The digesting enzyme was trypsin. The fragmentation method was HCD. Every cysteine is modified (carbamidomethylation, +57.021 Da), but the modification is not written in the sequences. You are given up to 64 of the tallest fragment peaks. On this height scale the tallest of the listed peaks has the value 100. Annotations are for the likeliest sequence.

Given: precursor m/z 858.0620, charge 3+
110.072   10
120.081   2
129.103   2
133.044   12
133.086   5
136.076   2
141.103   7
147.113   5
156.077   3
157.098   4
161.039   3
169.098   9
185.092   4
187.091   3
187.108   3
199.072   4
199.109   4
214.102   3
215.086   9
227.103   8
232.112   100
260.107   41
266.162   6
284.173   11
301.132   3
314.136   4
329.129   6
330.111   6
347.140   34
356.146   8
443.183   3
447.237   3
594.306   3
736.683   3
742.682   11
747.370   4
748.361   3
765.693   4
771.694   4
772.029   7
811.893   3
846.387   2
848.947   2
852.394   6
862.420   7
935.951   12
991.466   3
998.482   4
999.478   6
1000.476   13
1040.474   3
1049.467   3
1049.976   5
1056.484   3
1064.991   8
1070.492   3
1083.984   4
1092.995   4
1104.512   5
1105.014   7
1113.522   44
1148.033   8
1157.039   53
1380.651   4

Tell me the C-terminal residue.
K = lysine.

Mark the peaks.
147.11 [y1 +K], 284.17 [y2 +H], 447.24 [y3 +Y], 594.31 [y4 +F], 1380.65 [y10], 747.37 [y11++ +I], 811.89 [y12++ +E], 862.42 [y13++ +T], 935.95 [y14++ +F], 1000.48 [y15++ +E], 1064.99 [y16++ +E], 1113.52 [y17++ +P], 742.68 [y17+++], 1157.04 [y18++ +S], 771.69 [y18+++], 260.11 [b2 +CV], 347.14 [b3 +S], 129.10 [y1-H2O], 266.16 [y2-H2O], 991.47 [y15-H2O++], 1056.48 [y16-NH3++], 1104.51 [y17-H2O++], 1105.01 [y17-NH3++], 1148.03 [y18-H2O++], 329.13 [b3-H2O], 133.04 [a1], 232.11 [a2], 852.39 [parent-NH3+++], 157.10 [SP-CO internal], 169.10 [VS-H2O internal], 185.09 [SP internal], 187.11 [VS internal], 199.11 [PE-CO internal], 227.10 [PE internal], 301.13 [YH internal], 314.14 [SPE internal], 356.15 [PEE internal], 110.07 [immonium H], 120.08 [immonium F], 136.08 [immonium Y], 772.03 [y18+++ isotope]

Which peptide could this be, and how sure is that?
1. CVSPEEFTEIMNQREQFYHK - 0.99